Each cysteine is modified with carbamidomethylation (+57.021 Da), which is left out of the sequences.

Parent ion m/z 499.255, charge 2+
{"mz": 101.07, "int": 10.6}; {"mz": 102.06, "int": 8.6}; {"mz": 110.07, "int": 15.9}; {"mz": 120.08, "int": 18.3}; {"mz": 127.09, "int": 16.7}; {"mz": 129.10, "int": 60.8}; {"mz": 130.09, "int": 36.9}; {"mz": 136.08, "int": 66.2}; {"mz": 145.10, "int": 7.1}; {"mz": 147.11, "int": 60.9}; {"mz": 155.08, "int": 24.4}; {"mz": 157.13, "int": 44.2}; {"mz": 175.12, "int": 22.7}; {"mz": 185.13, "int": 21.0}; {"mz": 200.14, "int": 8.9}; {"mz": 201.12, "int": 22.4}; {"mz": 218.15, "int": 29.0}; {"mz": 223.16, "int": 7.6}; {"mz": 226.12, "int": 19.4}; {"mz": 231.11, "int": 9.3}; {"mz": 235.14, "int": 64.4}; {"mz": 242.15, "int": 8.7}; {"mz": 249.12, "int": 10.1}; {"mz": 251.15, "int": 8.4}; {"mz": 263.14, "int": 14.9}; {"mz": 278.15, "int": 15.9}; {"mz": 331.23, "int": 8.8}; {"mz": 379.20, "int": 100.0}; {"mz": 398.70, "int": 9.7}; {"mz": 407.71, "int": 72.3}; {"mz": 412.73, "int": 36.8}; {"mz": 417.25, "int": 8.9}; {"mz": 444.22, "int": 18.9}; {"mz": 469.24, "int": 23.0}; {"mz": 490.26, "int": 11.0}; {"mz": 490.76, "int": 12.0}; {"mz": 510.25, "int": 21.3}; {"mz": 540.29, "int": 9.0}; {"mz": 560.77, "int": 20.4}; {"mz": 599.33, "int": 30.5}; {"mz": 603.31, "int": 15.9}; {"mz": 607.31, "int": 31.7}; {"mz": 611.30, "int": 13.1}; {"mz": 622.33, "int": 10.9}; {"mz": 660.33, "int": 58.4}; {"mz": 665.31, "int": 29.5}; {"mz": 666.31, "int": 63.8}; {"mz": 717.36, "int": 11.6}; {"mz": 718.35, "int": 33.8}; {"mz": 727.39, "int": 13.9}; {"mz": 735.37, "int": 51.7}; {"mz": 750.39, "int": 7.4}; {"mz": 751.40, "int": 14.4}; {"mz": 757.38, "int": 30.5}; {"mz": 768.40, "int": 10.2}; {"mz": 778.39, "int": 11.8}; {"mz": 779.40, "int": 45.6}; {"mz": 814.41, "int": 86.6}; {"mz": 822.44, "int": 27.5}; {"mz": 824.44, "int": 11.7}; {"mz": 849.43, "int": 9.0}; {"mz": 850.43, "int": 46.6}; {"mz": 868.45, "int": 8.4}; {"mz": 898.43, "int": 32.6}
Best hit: VYQSLEMK (prob. 0.99)
Modified residues: none
Share of listed intensity explained: 30%
Bonds covered: 5 of 7
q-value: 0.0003
Measured neutral mass: 996.495 Da
Order taken from the database: S4-E6
Assigned peaks: 147.11 y1+ | 278.15 y2+ | 607.31 y5+ | 735.37 y6+ | 898.43 y7+ | 263.14 b2+ | 129.10 y1-H2O+ | 130.09 y1-NH3+ | 717.36 y6-H2O+ | 718.35 y6-NH3+ | 235.14 a2+ | 101.07 immonium Q | 102.06 immonium E | 136.08 immonium Y
Likely also present: RFTMELAK/2 at m/z 498.27, with 218.15 y2+ | 331.23 y3+ | 665.31 b5+ | 778.39 b6+ | 849.43 b7+

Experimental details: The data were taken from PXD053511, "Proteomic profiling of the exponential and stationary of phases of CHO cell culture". Organism of origin: Cricetulus griseus. Experimental condition: strain: CHO-K1GS (non-antibody producing); material: cell pellet; medium: CD FortiCHO with 4 mM L-glutamine; treatment: cycloheximide before harvest; dose: 100 µg/ml for 5 min; time: 96 h (exponential phase). Digestion was done with trypsin. For these measurements the instrument was Orbitrap Eclipse and fragmentation was done by HCD.